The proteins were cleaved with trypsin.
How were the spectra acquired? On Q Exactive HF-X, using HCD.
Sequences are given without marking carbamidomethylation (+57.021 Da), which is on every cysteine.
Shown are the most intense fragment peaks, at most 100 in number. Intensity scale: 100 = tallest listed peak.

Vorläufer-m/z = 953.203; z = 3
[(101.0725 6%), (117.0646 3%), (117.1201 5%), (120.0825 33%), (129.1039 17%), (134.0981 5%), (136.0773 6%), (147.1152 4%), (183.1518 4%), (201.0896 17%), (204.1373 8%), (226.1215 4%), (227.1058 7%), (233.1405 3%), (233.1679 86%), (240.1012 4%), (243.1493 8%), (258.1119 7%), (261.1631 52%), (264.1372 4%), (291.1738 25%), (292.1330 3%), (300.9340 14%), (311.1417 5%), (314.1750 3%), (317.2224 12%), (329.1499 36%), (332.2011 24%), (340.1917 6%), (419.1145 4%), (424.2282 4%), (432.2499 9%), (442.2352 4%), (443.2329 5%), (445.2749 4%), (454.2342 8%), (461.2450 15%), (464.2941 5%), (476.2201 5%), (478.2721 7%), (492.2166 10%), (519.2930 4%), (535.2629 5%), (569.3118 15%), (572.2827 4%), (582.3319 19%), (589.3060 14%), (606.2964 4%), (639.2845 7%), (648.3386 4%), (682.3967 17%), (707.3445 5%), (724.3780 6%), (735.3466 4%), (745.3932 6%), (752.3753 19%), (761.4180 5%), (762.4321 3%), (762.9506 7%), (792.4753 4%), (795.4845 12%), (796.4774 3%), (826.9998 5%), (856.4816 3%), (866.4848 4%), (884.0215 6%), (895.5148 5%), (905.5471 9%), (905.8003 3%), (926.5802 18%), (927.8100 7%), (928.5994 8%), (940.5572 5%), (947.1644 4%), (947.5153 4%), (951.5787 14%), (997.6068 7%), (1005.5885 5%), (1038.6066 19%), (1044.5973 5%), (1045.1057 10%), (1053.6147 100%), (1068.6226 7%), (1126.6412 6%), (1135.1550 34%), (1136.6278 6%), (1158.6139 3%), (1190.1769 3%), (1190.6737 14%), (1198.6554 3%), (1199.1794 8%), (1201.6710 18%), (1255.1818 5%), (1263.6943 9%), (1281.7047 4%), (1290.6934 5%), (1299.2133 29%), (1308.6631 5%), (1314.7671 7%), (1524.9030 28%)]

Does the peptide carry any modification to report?
No, none to report.

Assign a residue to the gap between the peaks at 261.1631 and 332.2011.
For a gap of 71.0380, the match is alanine (A), with residue mass 71.0371.

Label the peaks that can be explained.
{"147.12": "y1 +K", "204.14": "y2 +G", "317.22": "y3 +L", "432.25": "y4 +D", "569.31": "y5 +H", "682.40": "y6 +L", "795.48": "y7 +I", "951.58": "y9 +GV", "1038.61": "y10 +S", "1201.67": "y11 +Y", "1314.77": "y12 +L", "1524.90": "y14 +PL", "762.95": "y14++", "827.00": "y15++ +K", "884.02": "y16++ +N", "940.56": "y17++ +I", "1053.61": "y19++ +PE", "1135.16": "y20++ +Y", "1199.18": "y21++ +Q", "1263.69": "y22++ +E", "1299.21": "y23++ +A", "866.48": "y23+++", "261.16": "b2 +FI", "332.20": "b3 +A", "461.25": "b4 +E", "589.31": "b5 +Q", "752.38": "b6 +Y", "129.10": "y1-H2O", "1044.60": "y19-H2O++", "1045.11": "y19-NH3++", "1126.64": "y20-NH3++", "1190.18": "y21-H2O++", "1190.67": "y21-NH3++", "1255.18": "y22-NH3++", "1290.69": "y23-NH3++", "243.15": "b2-H2O", "443.23": "b4-H2O", "572.28": "b5-NH3", "735.35": "b6-NH3", "1136.63": "b20-NH3++", "233.17": "a2", "724.38": "a6", "947.52": "precursor-NH3+++", "201.09": "internal AE", "227.11": "internal PE", "240.10": "internal EQ-H2O", "258.11": "internal EQ", "264.14": "internal QY-CO", "292.13": "internal QY", "311.14": "internal AEQ-H2O", "314.18": "internal IAE", "329.15": "internal AEQ", "340.19": "internal PEI", "442.24": "internal IAEQ", "454.23": "internal PEIN", "492.22": "internal AEQY", "582.33": "internal PEINK", "101.07": "immonium Q", "120.08": "immonium F", "136.08": "immonium Y"}

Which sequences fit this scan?
FIAEQYPEINKPLLYSGVILHDLGK - very strong